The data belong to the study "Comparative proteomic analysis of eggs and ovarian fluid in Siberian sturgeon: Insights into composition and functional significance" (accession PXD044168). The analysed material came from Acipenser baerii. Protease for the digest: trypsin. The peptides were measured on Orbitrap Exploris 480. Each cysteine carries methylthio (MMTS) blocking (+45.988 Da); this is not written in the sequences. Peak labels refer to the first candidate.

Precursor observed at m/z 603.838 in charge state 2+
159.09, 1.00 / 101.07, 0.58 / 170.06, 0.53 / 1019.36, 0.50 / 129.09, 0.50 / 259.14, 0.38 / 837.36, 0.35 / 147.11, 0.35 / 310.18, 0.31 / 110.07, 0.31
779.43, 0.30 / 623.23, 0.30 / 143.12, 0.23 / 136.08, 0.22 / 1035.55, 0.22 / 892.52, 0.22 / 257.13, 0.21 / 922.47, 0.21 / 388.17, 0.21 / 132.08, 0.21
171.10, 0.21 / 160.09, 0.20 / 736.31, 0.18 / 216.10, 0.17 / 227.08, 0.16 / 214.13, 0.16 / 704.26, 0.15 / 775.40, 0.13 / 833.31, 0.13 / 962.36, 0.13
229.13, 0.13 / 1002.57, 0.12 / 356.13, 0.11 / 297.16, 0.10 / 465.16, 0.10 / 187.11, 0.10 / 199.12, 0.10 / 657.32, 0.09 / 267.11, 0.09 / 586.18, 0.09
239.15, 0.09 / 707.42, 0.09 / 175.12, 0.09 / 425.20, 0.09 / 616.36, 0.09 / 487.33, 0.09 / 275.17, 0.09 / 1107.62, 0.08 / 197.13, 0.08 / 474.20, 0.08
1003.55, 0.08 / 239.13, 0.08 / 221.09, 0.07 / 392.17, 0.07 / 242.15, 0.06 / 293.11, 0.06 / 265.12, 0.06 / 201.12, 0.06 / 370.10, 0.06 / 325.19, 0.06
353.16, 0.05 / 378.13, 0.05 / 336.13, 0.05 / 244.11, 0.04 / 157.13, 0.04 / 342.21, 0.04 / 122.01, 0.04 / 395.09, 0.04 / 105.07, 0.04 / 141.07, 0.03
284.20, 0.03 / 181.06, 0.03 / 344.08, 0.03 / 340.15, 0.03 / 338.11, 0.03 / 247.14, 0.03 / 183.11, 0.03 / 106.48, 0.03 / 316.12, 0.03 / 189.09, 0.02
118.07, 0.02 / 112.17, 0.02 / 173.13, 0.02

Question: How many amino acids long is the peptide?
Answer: 10 residues in total.

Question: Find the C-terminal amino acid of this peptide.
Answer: Lysine, written K.

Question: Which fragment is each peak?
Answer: 147.11 y1, 275.17 y2, 487.33 y4, 616.36 y5, 779.43 y6, 892.52 y7, 1107.62 y9, 187.11 b2, 1002.57 y8-H2O, 1003.55 y8-NH3, 297.16 b3-H2O, 101.07 immonium Q, 136.08 immonium Y

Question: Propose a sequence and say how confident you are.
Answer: VSQLYEVIQK (confident)

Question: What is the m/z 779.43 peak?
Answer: The peak at m/z 779.43 comes from y6, that is, the last 6 residues (YEVIQK), charge 1+.